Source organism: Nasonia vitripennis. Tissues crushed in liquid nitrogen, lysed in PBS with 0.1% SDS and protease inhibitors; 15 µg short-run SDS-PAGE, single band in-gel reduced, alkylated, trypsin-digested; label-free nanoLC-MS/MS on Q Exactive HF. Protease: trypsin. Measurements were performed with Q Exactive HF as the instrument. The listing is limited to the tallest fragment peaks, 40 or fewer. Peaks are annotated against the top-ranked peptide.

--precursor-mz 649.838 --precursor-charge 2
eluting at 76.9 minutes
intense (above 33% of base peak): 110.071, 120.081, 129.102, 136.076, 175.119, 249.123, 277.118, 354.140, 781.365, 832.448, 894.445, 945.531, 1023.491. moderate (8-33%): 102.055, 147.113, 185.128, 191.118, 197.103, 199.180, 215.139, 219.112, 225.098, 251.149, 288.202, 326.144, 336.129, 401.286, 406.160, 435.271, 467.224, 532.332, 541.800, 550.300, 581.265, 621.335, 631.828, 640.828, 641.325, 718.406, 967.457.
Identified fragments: y1 +R 175.119 | y2 +I 288.202 | y3 +I 401.286 | y4 +M 532.332 | y5 +W 718.406 | y6 +N 832.448 | y7 +L 945.531 | y8²⁺ +H 541.800 | b3 +[Acetyl]-SSH 354.140 | b4 +L 467.224 | b5 +N 581.265 | b3-H2O 336.129 | a1 102.055 | a3 326.144 | precursor-H2O²⁺ 640.828 | precursor-NH3²⁺ 641.325 | internal-SH-CO 197.103 | internal-SH 225.098 | internal-HL 251.149 | imm H 110.071
Assignment: [Acetyl]-SSHLNWMIIR (prob. 99%)
Molecular formula: C58H91N17O15S
Share of listed intensity explained: 50%
Bond coverage: 8 of 9
Protein match: Large ribosomal subunit protein eL28 (A0A7M7T695)
Location: 2-11